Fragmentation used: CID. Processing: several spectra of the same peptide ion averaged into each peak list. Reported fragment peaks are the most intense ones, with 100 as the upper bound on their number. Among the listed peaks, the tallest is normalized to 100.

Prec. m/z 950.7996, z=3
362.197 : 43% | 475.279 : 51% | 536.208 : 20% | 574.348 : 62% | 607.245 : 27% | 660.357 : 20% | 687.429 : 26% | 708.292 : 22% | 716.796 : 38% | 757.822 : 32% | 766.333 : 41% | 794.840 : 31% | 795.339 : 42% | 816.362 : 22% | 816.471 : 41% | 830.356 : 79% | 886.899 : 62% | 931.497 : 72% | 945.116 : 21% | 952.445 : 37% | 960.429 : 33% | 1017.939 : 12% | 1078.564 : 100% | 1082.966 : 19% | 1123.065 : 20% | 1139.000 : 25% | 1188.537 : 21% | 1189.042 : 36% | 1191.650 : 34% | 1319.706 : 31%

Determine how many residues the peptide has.
25 residues.

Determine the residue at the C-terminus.
Lysine, written K.

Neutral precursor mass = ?
M = (m/z − 1.00728) × 3 = 2849.377 Da.

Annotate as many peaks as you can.
362.197 y3 +NTK, 475.279 y4 +I, 574.348 y5 +V, 687.429 y6 +L, 816.471 y7 +E, 931.497 y8 +D, 1078.564 y9 +F, 1191.650 y10 +L, 1319.706 y12 +GA, 660.357 y12^2, 536.208 b4, 607.245 b5 +A, 716.796 b12^2, 766.333 b13^2 +V, 794.840 b14^2 +G, 830.356 b15^2 +A, 886.899 b16^2 +L, 960.429 b17^2 +F, 1017.939 b18^2 +D, 1139.000 b20^2 +EL, 1188.537 b21^2 +V, 708.292 b12-NH3^2, 757.822 b13-NH3^2, 945.116 precursor-NH3^3, 795.339 b14^2 isotope, 1189.042 b21^2 isotope

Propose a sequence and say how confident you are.
MFQEAPHFPMDTVGALFDELVINTK
Match confidence: confident

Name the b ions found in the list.
b4, b5, b12, b13, b14, b15, b16, b17, b18, b20 and b21.

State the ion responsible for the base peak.
m/z 1078.564 is assigned as y9, that is, the last 9 residues (FDELVINTK), charge 1+.

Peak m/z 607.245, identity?
The peak at m/z 607.245 is assigned to b5, which represents the first 5 residues (MFQEA), charge 1+.